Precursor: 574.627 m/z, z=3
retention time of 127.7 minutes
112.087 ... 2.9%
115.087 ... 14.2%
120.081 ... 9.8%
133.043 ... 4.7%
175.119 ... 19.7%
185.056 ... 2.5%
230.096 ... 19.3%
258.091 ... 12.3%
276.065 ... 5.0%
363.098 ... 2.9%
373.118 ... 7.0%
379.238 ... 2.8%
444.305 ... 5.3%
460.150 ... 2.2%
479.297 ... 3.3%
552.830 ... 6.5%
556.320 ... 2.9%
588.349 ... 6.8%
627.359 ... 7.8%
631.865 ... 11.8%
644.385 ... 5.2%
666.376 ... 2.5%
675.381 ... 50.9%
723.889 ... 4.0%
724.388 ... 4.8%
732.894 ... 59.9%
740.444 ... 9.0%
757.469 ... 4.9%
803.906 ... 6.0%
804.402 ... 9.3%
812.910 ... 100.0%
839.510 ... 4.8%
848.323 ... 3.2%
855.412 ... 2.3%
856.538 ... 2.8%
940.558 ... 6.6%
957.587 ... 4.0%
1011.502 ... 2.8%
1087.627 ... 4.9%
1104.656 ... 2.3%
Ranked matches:
* PC(cam)DSSAFTVLAELRR, confident
Molecular formula: C73H120N22O24S | Explained intensity: 95% | Backbone bonds with an ion: 12 of 14 | Protein match: Mucin-5AC (MUC5AC, P98088) | Species: Homo sapiens | Neutral mass: 1720.859 Da
Fragment assignments: 175.12 [y1] | 444.31 [y3] | 644.39 [y5] | 757.47 [y6] | 379.24 [y6++] | 856.54 [y7] | 957.59 [y8] | 479.30 [y8++] | 1104.66 [y9] | 552.83 [y9++] | 588.35 [y10++] | 631.87 [y11++] | 675.38 [y12++] | 732.89 [y13++] | 812.91 [y14++] | 258.09 [b2] | 373.12 [b3] | 460.15 [b4] | 556.32 [y4-NH3] | 627.36 [y5-NH3] | 740.44 [y6-NH3] | 839.51 [y7-NH3] | 940.56 [y8-NH3] | 1087.63 [y9-NH3] | 666.38 [y12-H2O++] | 723.89 [y13-H2O++] | 724.39 [y13-NH3++] | 803.91 [y14-H2O++] | 804.40 [y14-NH3++] | 848.32 [b8-H2O] | 230.10 [a2] | 276.07 [int. C(cam)D] | 363.10 [int. C(cam)DS] | 112.09 [imm(R-NH3)] | 120.08 [imm(F)] | 133.04 [imm(C(cam))]

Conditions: Source organism: Homo sapiens. Digestion was done with trypsin. Fragmentation type: HCD.